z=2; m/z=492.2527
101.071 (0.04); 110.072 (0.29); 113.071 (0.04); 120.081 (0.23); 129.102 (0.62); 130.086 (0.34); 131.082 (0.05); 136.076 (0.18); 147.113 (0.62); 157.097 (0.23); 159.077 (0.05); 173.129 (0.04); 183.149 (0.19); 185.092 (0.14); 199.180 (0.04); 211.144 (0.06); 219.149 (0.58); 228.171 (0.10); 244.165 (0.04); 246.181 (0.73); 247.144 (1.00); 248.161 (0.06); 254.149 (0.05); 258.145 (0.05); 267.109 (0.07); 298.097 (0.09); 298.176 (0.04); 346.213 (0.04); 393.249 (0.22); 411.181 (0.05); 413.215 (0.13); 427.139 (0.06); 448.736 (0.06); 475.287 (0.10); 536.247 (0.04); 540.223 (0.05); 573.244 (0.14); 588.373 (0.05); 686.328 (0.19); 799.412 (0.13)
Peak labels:
110.072 → imm(H)
129.102 → y1-H2O
130.086 → y1-NH3
147.113 → y1
157.097 → a2
185.092 → b2
258.145 → y2-H2O
298.176 → b3
393.249 → b4-H2O
411.181 → int IC[+57.0215]H
413.215 → y3
427.139 → int C[+57.0215]HE
448.736 → y7(2+)
540.223 → int IC[+57.0215]HE
573.244 → y4
686.328 → y5
799.412 → y6
Assignment: SPIIC[+57.0215]HEK
Certainty: secure
Alternative assignments: nothing close
Mods: carbamidomethylation on C5
Calculated mass: 982.4906 Da
Mass error: +0.2 ppm
Intensity explained: 47%
Bonds covered: 6 of 7
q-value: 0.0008
Protein: Mineralocorticoid receptor (Nr3c2, Q8VII8)
Residues: 183-190

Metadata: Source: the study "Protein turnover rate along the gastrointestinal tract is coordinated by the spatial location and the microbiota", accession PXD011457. The analysed material came from Mus musculus. The digestion used trypsin. Dissociation method: HCD.